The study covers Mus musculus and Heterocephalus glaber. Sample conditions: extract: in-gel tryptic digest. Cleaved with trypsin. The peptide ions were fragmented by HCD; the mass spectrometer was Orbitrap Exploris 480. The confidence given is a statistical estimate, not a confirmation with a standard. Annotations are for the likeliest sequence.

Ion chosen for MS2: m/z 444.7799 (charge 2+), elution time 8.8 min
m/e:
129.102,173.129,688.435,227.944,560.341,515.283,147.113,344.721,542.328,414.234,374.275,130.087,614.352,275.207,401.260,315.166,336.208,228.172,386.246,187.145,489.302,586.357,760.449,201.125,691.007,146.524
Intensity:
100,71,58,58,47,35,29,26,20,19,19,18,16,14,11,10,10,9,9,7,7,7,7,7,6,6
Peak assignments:
- 147.113: y(1)
- 275.207: y(2)
- 374.275: y(3)
- 489.302: y(4)
- 560.341: y(5)
- 688.435: y(6)
- 344.721: y(6)^2+
- 401.260: y(7)^2+
- 201.125: b(2)
- 515.283: b(5)
- 614.352: b(6)
- 129.102: y(1)-H2O
- 130.087: y(1)-NH3
- 542.328: y(5)-H2O
- 336.208: y(6)-NH3^2+
- 173.129: a(2)
- 586.357: a(6)
- 228.172: internal VK
- 315.166: internal KAD
- 414.234: internal KADV
Ranking:
1) SLKADVKK: near certain, 99%
Modifications: none
Elemental formula: C39H73N11O12
Theoretical neutral mass: 887.5440 Da
Error: +1.4 ppm
Share of listed intensity explained: 85%
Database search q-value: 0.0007
Protein: B-cell receptor-associated protein (Bcap31, A0AAX6SFM9)
Protein's organism: Heterocephalus glaber
Neutral mass: 887.545 Da
Order taken from the database: none